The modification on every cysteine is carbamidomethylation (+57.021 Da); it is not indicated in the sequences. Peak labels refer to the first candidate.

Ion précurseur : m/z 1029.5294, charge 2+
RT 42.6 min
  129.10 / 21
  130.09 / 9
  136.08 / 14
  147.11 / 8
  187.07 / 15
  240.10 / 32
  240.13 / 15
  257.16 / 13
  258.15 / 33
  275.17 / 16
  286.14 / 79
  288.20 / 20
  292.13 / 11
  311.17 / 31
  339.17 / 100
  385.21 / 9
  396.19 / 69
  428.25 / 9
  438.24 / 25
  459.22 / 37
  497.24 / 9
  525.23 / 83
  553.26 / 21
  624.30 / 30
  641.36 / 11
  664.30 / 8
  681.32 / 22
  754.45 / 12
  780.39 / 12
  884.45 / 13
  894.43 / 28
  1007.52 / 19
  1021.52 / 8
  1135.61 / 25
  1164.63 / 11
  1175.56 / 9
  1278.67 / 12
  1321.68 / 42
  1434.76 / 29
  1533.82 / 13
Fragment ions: 339.17 -> b3 | 525.23 -> b5 | 286.14 -> internal VGE | 396.19 -> b4 | 1321.68 -> y11 | 258.15 -> y2-17 | 240.10 -> b2 | 311.17 -> a3 | 624.30 -> b6 | 1434.76 -> y12 | 894.43 -> y7 | 438.24 -> y3 | 1135.61 -> y9 | 681.32 -> y5 | 129.10 -> y1-18 | 553.26 -> y4 | 1007.52 -> y8 | 275.17 -> y2 | 187.07 -> internal GE | 136.08 -> immonium Y | 257.16 -> y2-18 | 1533.82 -> y13 | 780.39 -> y6 | 1278.67 -> b12 | 1164.63 -> b11 | 292.13 -> internal YQ | 497.24 -> a5 | 428.25 -> internal LGEK | 385.21 -> internal VGEV | 130.09 -> y1-17 | 147.11 -> y1 | 664.30 -> y5-17
Proposed peptide: [-17.0265]-QQVGEVLGEKINVQDYQK, 0.99
Modified residues: cyclisation to pyroglutamate on the N-terminus
Chemical formula: C90H144N24O31
Mass error: +0.6 ppm
Cleavages seen: 15 of 17
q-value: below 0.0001
Order not shown by the fragments: Q1-Q2, G8-E9

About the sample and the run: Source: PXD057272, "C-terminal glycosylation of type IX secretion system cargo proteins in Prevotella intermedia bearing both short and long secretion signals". The analysed material came from Prevotella intermedia ATCC 25611 = DSM 20706. Experimental condition: strain: ATCC 25611; medium: brain-heart infusion and tryptic soy broth with hemin, vitamin K and cysteine; time: 24 h growth. The digesting enzyme was trypsin. The instrument was Orbitrap Fusion Lumos.